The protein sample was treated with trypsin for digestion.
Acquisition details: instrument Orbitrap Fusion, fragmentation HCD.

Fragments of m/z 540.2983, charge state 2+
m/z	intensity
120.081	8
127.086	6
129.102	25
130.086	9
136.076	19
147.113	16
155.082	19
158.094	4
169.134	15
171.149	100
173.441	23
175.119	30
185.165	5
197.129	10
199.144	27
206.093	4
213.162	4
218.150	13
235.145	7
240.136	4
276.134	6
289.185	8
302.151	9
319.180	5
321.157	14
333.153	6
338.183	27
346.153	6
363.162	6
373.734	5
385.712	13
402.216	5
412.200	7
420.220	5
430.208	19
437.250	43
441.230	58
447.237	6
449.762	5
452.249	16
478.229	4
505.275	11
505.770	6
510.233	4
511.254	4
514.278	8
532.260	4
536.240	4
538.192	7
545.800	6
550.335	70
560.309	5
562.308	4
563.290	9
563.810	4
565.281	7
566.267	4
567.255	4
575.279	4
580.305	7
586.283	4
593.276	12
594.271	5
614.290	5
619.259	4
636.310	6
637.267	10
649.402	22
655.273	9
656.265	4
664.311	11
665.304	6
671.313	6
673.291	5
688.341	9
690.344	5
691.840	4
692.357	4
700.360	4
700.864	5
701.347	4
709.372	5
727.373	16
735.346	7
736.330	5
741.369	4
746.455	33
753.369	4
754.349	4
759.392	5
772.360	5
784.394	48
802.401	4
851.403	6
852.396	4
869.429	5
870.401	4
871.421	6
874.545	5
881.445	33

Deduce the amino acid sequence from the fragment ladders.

Precursor neutral mass is 1078.582 Da (m/z 540.2983, charge state 2+).

The y series goes from the C-terminus, and its starting value is water plus a proton (19.018):
y1 147.113: +128.095 = K
y2 218.150: +71.037 = A
y3 289.185: +71.035 = A
y4 452.249: +163.064 = Y
y5 580.305: +128.056 = Q
y6 727.373: +147.068 = F
y7 784.394: +57.021 = G
y8 881.445: +97.051 = P
From the last y ion to the intact peptide (MH+): 198.14 = possibly V + V

These singly charged ions give only part of the sequence: <gap 198.14>PGFQYAAK.

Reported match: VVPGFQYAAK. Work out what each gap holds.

198.14: VV, 198.137 by calculation
The whole peptide comes to 1078.581 Da, against 1078.582 measured.

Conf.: 99%
Ions assigned: 171.15 = a2 | 441.23 = y8^2+ | 784.39 = y7 | 881.45 = y8 | 199.14 = b2 | 129.10 = y1-H2O | 136.08 = Y immonium | 430.21 = internal PGFQ | 147.11 = y1 | 727.37 = y6 | 452.25 = y4 | 218.15 = y2 | 664.31 = internal PGFQYA | 130.09 = y1-NH3 | 302.15 = internal PGF | 563.29 = y5-NH3 | 289.19 = y3 | 120.08 = F immonium | 580.31 = y5 | 363.16 = internal QYA | 333.15 = internal GFQ | 510.23 = internal FQYA